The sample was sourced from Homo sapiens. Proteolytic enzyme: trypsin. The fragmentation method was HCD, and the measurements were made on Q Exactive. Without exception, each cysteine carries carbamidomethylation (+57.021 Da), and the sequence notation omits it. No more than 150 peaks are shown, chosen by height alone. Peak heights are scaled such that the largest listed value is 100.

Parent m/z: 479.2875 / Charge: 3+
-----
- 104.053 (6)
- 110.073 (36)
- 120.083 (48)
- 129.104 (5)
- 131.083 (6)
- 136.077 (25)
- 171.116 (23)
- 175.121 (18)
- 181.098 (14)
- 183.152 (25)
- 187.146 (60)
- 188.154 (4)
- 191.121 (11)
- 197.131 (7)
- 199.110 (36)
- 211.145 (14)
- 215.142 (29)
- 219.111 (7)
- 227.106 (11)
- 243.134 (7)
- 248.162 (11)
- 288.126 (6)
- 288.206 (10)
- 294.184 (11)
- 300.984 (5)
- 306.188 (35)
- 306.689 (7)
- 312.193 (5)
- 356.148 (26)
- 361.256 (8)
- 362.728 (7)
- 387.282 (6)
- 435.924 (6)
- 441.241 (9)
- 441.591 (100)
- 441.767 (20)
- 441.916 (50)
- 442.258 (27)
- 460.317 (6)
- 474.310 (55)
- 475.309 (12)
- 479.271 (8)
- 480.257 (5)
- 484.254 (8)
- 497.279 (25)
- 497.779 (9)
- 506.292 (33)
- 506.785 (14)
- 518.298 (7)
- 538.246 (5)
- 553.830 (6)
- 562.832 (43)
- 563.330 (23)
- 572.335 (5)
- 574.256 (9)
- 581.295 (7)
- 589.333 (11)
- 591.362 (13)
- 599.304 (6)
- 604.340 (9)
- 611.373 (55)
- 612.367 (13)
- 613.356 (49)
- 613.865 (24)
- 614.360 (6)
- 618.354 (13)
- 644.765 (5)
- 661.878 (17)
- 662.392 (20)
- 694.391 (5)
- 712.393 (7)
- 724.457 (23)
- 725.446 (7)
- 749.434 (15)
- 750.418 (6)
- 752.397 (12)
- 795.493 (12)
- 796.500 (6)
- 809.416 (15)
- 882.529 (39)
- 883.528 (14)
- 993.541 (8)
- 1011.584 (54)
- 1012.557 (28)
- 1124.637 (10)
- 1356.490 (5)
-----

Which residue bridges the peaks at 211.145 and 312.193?
Gap: 101.048 | Match: threonine (T) | Residue mass: 101.048

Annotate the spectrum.
175.121 (y1 +R) | 288.206 (y2 +L) | 387.282 (y3 +V) | 474.310 (y4 +S) | 611.373 (y5 +H) | 306.188 (y5 2+) | 724.457 (y6 +I) | 362.728 (y6 2+) | 795.493 (y7 +A) | 882.529 (y8 +S) | 441.767 (y8 2+) | 1011.584 (y9 +E) | 506.292 (y9 2+) | 1124.637 (y10 +I) | 562.832 (y10 2+) | 613.356 (y11 2+ +T) | 661.878 (y12 2+ +P) | 441.591 (y12 3+) | 211.145 (b2 +LP) | 312.193 (b3 +T) | 712.393 (b7) | 497.279 (y9-H2O 2+) | 553.830 (y10-H2O 2+) | 604.340 (y11-H2O 2+) | 294.184 (b3-H2O) | 694.391 (b7-H2O) | 183.152 (a2) | 171.116 (internal PT-CO) | 181.098 (internal PT-H2O) | 187.146 (internal TI-CO) | 197.131 (internal TI-H2O) | 199.110 (internal PT) | 215.142 (internal TI) | 441.241 (internal PTIE) | 110.073 (H immonium) | 306.689 (y5 2+ iso1) | 475.309 (y4 iso1) | 497.779 (y9-H2O 2+ iso1) | 563.330 (y10 2+ iso1) | 796.500 (y7 iso1) | 883.528 (y8 iso1)

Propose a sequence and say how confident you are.
LPTIESAIHSVLR
Estimated confidence: 0.99